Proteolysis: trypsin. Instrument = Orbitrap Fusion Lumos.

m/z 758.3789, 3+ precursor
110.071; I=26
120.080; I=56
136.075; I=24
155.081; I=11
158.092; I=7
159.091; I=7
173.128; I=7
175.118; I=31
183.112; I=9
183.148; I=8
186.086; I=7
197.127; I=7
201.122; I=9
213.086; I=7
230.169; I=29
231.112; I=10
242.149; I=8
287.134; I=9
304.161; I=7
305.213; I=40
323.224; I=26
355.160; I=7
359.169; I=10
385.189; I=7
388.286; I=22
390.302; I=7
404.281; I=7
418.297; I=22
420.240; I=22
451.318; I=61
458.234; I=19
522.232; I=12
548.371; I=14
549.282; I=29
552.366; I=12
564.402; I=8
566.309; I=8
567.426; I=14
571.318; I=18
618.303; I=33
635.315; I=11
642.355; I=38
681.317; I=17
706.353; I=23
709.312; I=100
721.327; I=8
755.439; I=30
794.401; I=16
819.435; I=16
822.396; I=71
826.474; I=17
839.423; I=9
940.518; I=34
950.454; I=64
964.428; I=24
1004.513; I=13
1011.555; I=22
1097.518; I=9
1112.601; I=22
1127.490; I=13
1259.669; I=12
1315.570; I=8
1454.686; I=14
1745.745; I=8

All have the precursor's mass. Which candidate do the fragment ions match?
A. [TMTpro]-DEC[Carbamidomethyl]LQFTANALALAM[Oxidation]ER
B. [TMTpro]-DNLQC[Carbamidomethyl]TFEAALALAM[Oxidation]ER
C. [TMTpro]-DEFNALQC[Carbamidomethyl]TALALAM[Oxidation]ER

A ([TMTpro]-DEC[Carbamidomethyl]LQFTANALALAM[Oxidation]ER). The number of matched b and y ions is 14 for A, 8 for B and 9 for C.

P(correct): 99%
Labelled peaks:
| m/z | ion |
|---|---|
| 120.080 | immonium F |
| 158.092 | y_1-NH3 |
| 175.118 | y_1 |
| 186.086 | internal-AN |
| 242.149 | internal-LQ |
| 287.134 | y_2-NH3 |
| 304.161 | y_2 |
| 305.213 | cleaved tag |
| 420.240 | b_1 |
| 458.234 | y_4-CH4SO |
| 522.232 | y_4 |
| 549.282 | b_2 |
| 571.318 | y_5-CH4SO |
| 635.315 | y_5 |
| 642.355 | y_6-CH4SO |
| 681.317 | a_3 |
| 706.353 | y_6 |
| 709.312 | b_3 |
| 755.439 | y_7-CH4SO |
| 794.401 | a_4 |
| 819.435 | y_7 |
| 822.396 | b_4 |
| 826.474 | y_8-CH4SO |
| 940.518 | y_9-CH4SO |
| 950.454 | b_5 |
| 1004.513 | y_9 |
| 1011.555 | y_10-CH4SO |
| 1097.518 | b_6 |
| 1112.601 | y_11-CH4SO |
| 1259.669 | y_12-CH4SO |
| 1454.686 | b_10 |